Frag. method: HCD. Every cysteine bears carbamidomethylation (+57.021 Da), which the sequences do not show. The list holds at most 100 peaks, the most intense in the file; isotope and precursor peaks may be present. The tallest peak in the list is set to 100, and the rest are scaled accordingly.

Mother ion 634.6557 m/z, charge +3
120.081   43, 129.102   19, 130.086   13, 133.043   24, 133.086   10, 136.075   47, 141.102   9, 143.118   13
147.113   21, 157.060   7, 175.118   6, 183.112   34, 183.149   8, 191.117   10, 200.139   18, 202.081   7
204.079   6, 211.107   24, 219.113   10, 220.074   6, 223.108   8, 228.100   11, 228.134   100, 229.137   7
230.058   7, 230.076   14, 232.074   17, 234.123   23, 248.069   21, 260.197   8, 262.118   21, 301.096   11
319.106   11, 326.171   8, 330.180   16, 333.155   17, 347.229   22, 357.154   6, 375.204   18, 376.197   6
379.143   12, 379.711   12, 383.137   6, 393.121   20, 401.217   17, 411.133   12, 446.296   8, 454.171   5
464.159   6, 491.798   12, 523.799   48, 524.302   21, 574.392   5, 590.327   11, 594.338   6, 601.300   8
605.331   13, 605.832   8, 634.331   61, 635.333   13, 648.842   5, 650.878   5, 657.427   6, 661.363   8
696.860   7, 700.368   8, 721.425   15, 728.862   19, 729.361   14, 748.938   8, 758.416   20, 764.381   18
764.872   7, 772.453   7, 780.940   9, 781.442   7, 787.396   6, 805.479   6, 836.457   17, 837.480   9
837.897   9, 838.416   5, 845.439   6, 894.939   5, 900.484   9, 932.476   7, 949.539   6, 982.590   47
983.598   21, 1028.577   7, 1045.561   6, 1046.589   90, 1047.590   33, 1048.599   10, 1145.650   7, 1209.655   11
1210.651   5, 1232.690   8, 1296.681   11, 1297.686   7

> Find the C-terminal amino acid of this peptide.
Lysine, i.e. K.

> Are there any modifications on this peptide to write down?
Yes. Reportable: oxidation on M11.

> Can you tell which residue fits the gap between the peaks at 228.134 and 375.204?
Spacing 147.070 -> phenylalanine (F), residue mass 147.068.

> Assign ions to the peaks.
- y1 +K, 147.11
- y2 +L, 260.20
- y3 +S, 347.23
- y4 +V, 446.30
- y5 +K, 574.39
- y6 +M[Oxidation], 721.43
- y7 +D, 836.46
- y8 +L, 949.54
- y9 +P, 1046.59
- y9 2+, 523.80
- y10 +Y, 1209.66
- y10 2+, 605.33
- y11 +S, 1296.68
- y11 2+, 648.84
- y12 2+ +C, 728.86
- y13 2+ +A, 764.38
- y15 2+ +NF, 894.94
- b2 +IN, 228.13
- b3 +F, 375.20
- y1-H2O, 129.10
- y1-NH3, 130.09
- y6-CH4SO, 657.43
- y7-CH4SO, 772.45
- y9-CH4SO, 982.59
- y9-H2O, 1028.58
- y9-CH4SO 2+, 491.80
- y10-CH4SO, 1145.65
- y11-CH4SO, 1232.69
- y12-CH4SO 2+, 696.86
- b2-NH3, 211.11
- a2, 200.14
- internal FA-CO, 191.12
- internal AC-CO, 204.08
- internal FA, 219.11
- internal CS-CO, 220.07
- internal CS-H2O, 230.06
- internal AC, 232.07
- internal NF-CO, 234.12
- internal CS, 248.07
- internal NF, 262.12
- internal ACS-H2O, 301.10
- internal ACS, 319.11
- internal PLD, 326.17
- internal NFA, 333.16
- internal FAC, 379.14
- internal CSY-H2O, 393.12
- internal CSY, 411.13
- internal PLDM[Oxidation]K, 601.30
- internal PLDM[Oxidation]KV, 700.37
- imm F, 120.08
- imm C(cam), 133.04
- imm Y, 136.08
- b2 13C, 229.14
- y9 2+ 13C, 524.30
- y10 2+ 13C, 605.83
- y12 2+ 13C, 729.36
- y9-CH4SO 13C, 983.60
- y9 13C, 1047.59
- y9 13C2, 1048.60
- y10 13C, 1210.65
- y11 13C, 1297.69

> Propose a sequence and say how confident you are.
INFACSYPLDM[Oxidation]KVSLK
Probability: 99%